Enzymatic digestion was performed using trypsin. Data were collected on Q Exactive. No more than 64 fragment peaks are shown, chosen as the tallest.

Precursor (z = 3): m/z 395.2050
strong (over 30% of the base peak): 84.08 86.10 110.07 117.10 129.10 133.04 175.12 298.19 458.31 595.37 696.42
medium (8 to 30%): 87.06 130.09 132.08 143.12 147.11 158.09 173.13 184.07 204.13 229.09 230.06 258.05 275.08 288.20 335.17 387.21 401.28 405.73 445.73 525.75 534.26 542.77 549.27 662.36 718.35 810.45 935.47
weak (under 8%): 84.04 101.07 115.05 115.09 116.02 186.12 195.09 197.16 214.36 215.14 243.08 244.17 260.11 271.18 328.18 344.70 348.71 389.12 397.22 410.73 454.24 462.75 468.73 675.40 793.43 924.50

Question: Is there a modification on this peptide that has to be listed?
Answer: Yes, list carbamidomethylation on C2.

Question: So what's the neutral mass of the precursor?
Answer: 1182.593 Da, i.e. (m/z − 1.00728) × 3.

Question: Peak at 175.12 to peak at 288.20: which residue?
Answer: Spacing 113.08 -> leucine or isoleucine (L/I), residue mass 113.08.

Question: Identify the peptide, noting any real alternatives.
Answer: VC[Carbamidomethyl]NNTHGLIR (0.99)

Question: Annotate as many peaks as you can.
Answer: 86.10 -> immonium L/I; 87.06 -> immonium N; 110.07 -> immonium H; 133.04 -> immonium C(cam); 158.09 -> y1-NH3; 175.12 -> y1; 195.09 -> int(HG); 229.09 -> int(NN); 260.11 -> b2; 271.18 -> y2-NH3; 275.08 -> int(C[Carbamidomethyl]N); 288.20 -> y2; 298.19 -> y5++; 348.71 -> y6++; 389.12 -> int(C[Carbamidomethyl]NN); 397.22 -> y7-NH3++; 401.28 -> y3; 405.73 -> y7++; 454.24 -> y8-NH3++; 458.31 -> y4; 462.75 -> y8++; 534.26 -> y9-NH3++; 542.77 -> y9++; 595.37 -> y5; 696.42 -> y6; 793.43 -> y7-NH3; 810.45 -> y7; 924.50 -> y8